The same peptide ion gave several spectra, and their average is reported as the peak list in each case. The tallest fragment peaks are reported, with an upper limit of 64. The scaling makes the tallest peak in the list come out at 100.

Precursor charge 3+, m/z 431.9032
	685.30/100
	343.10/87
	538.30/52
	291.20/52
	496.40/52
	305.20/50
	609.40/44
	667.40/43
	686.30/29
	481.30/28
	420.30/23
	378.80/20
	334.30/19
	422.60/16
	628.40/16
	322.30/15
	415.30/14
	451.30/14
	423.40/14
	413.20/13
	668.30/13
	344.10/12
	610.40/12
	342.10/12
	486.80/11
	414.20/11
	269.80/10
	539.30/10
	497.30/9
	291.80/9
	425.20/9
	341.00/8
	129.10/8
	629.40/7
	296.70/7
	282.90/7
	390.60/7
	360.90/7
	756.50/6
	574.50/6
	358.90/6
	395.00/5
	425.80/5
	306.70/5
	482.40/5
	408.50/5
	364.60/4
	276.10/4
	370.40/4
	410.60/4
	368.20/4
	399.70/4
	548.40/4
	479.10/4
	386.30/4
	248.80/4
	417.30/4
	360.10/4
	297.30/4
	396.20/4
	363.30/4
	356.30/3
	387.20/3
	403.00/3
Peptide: KPAQAIFSEFR
Conf.: very strong, 99%
Modifications: none
Chemical formula: C60H92N16O16
Monoisotopic mass: 1292.6877 Da
Intensity explained: 59%
Backbone bonds with an ion: 7 of 10
Protein's organism: Schizosaccharomyces pombe
Assigned peaks:
	685.30/100 y_5
	343.10/87 y_5^2+
	538.30/52 y_4
	291.20/52 n/a
	496.40/52 b_5
	305.20/50 b_6^2+
	609.40/44 b_6
	667.40/43 n/a
	686.30/29 y_5 M+1
	481.30/28 n/a
	420.30/23 n/a
	378.80/20 b_7^2+
	334.30/19 y_5-18^2+
	422.60/16 b_8^2+
	628.40/16 n/a
	322.30/15 y_2
	415.30/14 n/a
	451.30/14 y_3
	423.40/14 n/a
	413.20/13 n/a
	668.30/13 n/a
	344.10/12 n/a
	610.40/12 b_6 M+1
	342.10/12 n/a
	486.80/11 b_9^2+
	414.20/11 n/a
	269.80/10 y_4^2+
	539.30/10 y_4 M+1
	497.30/9 b_5 M+1
	291.80/9 n/a
	425.20/9 b_4
	341.00/8 n/a
	129.10/8 n/a
	629.40/7 n/a
	296.70/7 n/a
	282.90/7 n/a
	390.60/7 n/a
	360.90/7 n/a
	756.50/6 b_7
	574.50/6 n/a
	358.90/6 n/a
	395.00/5 n/a
	425.80/5 n/a
	306.70/5 n/a
	482.40/5 n/a
	408.50/5 n/a
	364.60/4 n/a
	276.10/4 n/a
	370.40/4 n/a
	410.60/4 n/a
	368.20/4 n/a
	399.70/4 y_6^2+
	548.40/4 n/a
	479.10/4 n/a
	386.30/4 n/a
	248.80/4 b_5^2+
	417.30/4 n/a
	360.10/4 n/a
	297.30/4 b_3
	396.20/4 n/a
	363.30/4 n/a
	356.30/3 n/a
	387.20/3 n/a
	403.00/3 n/a

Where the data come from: Taxon: Schizosaccharomyces pombe. Precursors were fragmented using CID. MS2 resolution: low (0.5 m/z tolerance).